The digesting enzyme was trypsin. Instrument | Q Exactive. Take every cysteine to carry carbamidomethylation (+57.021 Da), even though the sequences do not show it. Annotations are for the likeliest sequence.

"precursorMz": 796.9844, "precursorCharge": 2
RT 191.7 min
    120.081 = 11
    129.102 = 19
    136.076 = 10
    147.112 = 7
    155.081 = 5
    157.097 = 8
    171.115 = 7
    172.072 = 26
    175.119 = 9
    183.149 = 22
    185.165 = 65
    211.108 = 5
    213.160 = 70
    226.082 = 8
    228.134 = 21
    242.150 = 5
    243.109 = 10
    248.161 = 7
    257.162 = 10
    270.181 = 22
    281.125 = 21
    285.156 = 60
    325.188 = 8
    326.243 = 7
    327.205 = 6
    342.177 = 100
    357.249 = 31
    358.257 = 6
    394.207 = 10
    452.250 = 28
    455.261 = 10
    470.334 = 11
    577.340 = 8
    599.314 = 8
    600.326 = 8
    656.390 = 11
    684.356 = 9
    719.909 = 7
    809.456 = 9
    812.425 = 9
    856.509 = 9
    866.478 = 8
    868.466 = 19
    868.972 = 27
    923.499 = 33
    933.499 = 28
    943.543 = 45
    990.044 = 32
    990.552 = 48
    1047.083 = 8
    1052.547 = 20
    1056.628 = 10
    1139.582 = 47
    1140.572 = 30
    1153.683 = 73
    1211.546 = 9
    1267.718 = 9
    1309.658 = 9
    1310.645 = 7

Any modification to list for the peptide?
No, nothing to report.

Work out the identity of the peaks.
147.11 = y(1) +K; 357.25 = y(3) +PL; 470.33 = y(4) +L; 656.39 = y(6) +AD; 856.51 = y(8) +SL; 943.54 = y(9) +S; 1056.63 = y(10) +I; 1153.68 = y(11) +P; 577.34 = y(11)^2; 1267.72 = y(12) +N; 213.16 = b(2) +IV; 326.24 = b(3) +L; 129.10 = y(1)-H2O; 185.17 = a(2); 325.19 = int LNP

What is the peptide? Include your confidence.
IVLNPISSLADLPLK
Est. probability: 99%
Alternative assignments: none found

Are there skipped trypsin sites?
The peptide contains none.

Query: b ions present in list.
b2 and b3.

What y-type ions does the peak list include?
y1, y3, y4, y6, y8, y9, y10, y11 and y12.